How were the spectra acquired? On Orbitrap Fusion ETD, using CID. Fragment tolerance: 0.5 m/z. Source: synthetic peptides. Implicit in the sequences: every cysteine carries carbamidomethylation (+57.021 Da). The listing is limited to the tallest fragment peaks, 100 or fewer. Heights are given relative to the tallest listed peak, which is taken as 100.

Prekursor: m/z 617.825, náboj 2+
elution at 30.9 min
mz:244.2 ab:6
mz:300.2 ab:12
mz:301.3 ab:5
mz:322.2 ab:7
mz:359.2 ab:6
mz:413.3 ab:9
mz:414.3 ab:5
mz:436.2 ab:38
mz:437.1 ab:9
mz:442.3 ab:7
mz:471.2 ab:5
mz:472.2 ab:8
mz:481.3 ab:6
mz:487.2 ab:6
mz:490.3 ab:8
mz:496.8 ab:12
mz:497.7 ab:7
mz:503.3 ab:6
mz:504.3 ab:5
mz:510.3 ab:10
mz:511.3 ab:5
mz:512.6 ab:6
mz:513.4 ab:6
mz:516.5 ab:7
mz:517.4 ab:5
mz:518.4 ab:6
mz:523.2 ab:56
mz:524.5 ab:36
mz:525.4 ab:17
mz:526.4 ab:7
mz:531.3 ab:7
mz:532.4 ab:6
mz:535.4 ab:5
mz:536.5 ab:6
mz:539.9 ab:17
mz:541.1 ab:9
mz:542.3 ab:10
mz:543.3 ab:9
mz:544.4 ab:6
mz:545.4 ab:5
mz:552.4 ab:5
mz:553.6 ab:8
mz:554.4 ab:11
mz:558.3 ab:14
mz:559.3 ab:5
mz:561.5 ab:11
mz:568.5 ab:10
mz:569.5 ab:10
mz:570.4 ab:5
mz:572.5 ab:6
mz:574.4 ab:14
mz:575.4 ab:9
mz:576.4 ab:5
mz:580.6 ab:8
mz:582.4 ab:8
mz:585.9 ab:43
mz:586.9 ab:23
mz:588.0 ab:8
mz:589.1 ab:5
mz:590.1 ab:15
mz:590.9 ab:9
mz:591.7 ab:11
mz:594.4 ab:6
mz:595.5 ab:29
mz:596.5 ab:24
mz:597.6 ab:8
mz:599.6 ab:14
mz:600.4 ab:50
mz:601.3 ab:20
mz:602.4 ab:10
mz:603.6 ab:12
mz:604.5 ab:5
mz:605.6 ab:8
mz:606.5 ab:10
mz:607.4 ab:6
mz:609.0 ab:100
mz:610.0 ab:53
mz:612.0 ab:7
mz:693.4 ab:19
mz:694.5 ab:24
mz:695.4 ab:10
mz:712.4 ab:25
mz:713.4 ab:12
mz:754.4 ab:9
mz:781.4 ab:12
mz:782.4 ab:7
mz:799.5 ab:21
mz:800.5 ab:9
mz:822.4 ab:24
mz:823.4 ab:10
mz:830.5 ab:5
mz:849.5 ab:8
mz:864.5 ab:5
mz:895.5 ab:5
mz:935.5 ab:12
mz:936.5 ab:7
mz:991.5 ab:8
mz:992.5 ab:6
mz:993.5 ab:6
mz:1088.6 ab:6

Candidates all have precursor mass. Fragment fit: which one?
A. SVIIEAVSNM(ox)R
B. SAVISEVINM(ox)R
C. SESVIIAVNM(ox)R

Option A.

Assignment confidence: 99%
Ion assignments: 609.0 [precursor-H2O^2+] | 523.2 [y4] | 436.2 [y3] | 712.4 [b7] | 694.5 [b7-H2O] | 822.4 [y7] | 799.5 [b8] | 693.4 [y6] | 574.4 [y10^2+] | 781.4 [b8-H2O] | 935.5 [y8] | 300.2 [b3] | 713.4 [b7 iso1] | 542.3 [b5] | 695.4 [b7-H2O iso1] | 823.4 [y7 iso1] | 437.1 [y3 iso1] | 800.5 [b8 iso1] | 413.3 [b4] | 936.5 [y8 iso1] | 782.4 [b8-H2O iso1] | 322.2 [y2] | 895.5 [b9-H2O]